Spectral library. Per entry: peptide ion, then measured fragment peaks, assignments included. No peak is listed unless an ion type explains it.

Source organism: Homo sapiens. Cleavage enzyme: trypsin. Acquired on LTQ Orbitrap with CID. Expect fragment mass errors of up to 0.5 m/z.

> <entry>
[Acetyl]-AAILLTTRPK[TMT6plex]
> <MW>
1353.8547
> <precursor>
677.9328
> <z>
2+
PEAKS
270.1:20 = a3
298.1:52 = b3
376.2:12 = y1
411.2:48 = b4
412.2:5 = b4 isotope
455.2:4 = y2-H2O
473.2:100 = y2
474.2:12 = y2 isotope
524.1:5 = b5
529.4:20 = y7++
585.9:26 = y8++
607.3:5 = b6-H2O
621.4:17 = y9++
625.3:6 = b6
629.3:12 = y3
630.3:3 = y3 isotope
669.0:27 = precursor-H2O++
713.3:11 = y4-NH3
730.5:28 = y4
831.6:70 = y5
854.5:4 = a8
882.5:57 = b8
883.6:8 = b8 isotope
927.5:16 = y6-NH3
928.3:5 = y6-NH3 isotope
944.7:74 = y6
979.4:3 = b9
1040.6:4 = y7-NH3
1057.6:46 = y7
1058.5:9 = y7 isotope
Assignment confidence: very strong, 99%

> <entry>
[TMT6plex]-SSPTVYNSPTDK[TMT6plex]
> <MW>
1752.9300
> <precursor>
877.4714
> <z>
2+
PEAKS
317.1:7 = b1
376.2:100 = a2 or y1
386.3:4 = b2-H2O
404.2:28 = b2
491.2:7 = y2
602.3:19 = b4
603.2:5 = b4 isotope
671.5:8 = y4-H2O
683.3:6 = b5-H2O
689.3:54 = y4
690.4:5 = y4 isotope
701.5:32 = b5
719.4:6 = y11++
776.4:31 = y5
836.5:5 = a6
846.5:7 = b6-H2O
847.4:4 = b6-H2O isotope
864.3:21 = b6
868.6:65 = precursor-H2O++
890.4:15 = y6
891.3:6 = y6 isotope
978.5:28 = b7
979.5:9 = b7 isotope
1047.6:6 = b8-H2O
1053.7:78 = y7
1065.6:32 = b8
1066.7:4 = b8 isotope
1152.5:12 = y8
1253.7:6 = y9
1263.6:7 = b10
1332.7:5 = y10-H2O
1350.7:45 = y10
1351.7:11 = y10 isotope
1361.7:6 = b11-NH3
1378.7:87 = b11
1437.7:16 = y11
Assignment confidence: very strong, 99%

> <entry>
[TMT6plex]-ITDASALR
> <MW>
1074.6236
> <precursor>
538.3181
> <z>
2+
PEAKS
175.2:7 = y1
271.2:3 = y2-NH3
315.3:6 = a1
343.2:10 = b1
444.2:3 = b2
517.3:93 = y5
518.3:12 = y5 isotope
529.3:34 = precursor-H2O++
559.4:100 = b3
630.4:3 = b4
632.3:3 = y6
699.3:6 = b5-H2O
700.4:2 = b5-H2O isotope
717.3:7 = b5
718.4:3 = b5 isotope
733.3:17 = y7
734.4:4 = y7 isotope
770.4:3 = b6-H2O
788.3:19 = b6
789.2:4 = b6 isotope
901.4:16 = b7
902.5:5 = b7 isotope
Assignment confidence: very strong, 99%